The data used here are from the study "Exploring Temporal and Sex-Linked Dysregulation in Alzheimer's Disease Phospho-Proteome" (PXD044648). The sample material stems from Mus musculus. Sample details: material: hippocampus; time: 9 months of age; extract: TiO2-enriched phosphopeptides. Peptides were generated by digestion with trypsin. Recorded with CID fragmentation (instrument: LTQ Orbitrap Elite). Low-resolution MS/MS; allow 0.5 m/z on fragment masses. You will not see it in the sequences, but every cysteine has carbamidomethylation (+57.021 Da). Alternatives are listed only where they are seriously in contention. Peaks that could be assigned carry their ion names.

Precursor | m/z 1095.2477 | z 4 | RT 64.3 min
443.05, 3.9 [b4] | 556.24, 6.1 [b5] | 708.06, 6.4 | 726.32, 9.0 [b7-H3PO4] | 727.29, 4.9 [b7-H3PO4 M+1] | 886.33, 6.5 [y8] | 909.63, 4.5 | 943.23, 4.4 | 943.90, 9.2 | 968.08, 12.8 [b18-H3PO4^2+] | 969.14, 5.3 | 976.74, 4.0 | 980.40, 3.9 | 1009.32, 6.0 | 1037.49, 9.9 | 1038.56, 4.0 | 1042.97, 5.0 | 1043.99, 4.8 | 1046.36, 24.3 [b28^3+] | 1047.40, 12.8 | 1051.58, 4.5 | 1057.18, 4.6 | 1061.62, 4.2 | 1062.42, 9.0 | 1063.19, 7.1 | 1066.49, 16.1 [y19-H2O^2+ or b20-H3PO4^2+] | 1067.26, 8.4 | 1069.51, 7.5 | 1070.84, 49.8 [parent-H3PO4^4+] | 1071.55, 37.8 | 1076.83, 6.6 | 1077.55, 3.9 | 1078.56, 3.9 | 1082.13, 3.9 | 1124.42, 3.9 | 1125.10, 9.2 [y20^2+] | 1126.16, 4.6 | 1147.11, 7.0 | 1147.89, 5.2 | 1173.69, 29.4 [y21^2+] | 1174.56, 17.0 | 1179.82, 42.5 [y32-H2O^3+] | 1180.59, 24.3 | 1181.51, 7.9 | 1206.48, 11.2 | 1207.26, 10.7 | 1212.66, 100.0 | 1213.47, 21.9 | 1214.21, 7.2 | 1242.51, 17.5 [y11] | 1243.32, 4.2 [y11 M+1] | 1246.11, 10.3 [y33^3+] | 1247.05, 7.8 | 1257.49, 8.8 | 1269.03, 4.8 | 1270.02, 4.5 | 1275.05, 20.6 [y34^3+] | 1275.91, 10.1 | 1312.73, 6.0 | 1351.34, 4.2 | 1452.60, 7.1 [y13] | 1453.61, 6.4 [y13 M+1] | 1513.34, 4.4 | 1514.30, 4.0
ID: TPEDIST(ph)PPEGTKPCLQTPVTSERGS(ph)PIVQEPEEASEPK
Chance of being right: 0.15
Close rivals: TPEDIS(ph)TPPEGTKPCLQTPVTSERGS(ph)PIVQEPEEASEPK 0.15; TPEDISTPPEGTKPCLQTPVTSERGS(ph)PIVQEPEEAS(ph)EPK 0.10; TPEDIST(ph)PPEGTKPCLQTPVTS(ph)ERGSPIVQEPEEASEPK 0.05
Neutral mass: 4376.962 Da